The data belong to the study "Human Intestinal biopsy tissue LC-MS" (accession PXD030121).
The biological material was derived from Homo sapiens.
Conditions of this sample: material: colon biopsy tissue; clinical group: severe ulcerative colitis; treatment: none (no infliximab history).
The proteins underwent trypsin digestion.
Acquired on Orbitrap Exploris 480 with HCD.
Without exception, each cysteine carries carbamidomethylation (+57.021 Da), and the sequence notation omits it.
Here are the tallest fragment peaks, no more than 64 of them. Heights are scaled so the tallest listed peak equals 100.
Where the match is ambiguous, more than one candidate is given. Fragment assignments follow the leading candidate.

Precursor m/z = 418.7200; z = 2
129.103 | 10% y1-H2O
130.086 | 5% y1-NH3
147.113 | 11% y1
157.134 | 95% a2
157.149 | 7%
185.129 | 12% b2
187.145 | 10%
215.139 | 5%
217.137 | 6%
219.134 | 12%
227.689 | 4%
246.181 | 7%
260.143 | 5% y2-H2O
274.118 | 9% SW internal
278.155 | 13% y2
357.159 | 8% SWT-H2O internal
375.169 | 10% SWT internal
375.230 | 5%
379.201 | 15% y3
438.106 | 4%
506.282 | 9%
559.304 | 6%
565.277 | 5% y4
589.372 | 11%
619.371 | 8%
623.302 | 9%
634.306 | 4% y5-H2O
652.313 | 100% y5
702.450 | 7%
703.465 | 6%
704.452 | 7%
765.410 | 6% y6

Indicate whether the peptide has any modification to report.
The answer is no.

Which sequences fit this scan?
* AISWTMK 99%

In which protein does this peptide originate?
SAM domain-containing protein SAMSN-1 (SAMSN1, Q9NSI8), residues 72 to 78.

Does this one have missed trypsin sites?
No.

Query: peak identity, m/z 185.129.
The peak at m/z 185.129 is the ion b2, which here means the first 2 residues (AI), charge 1+.

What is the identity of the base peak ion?
m/z 652.313 is identified as y5, representing the last 5 residues (SWTMK), charge 1+.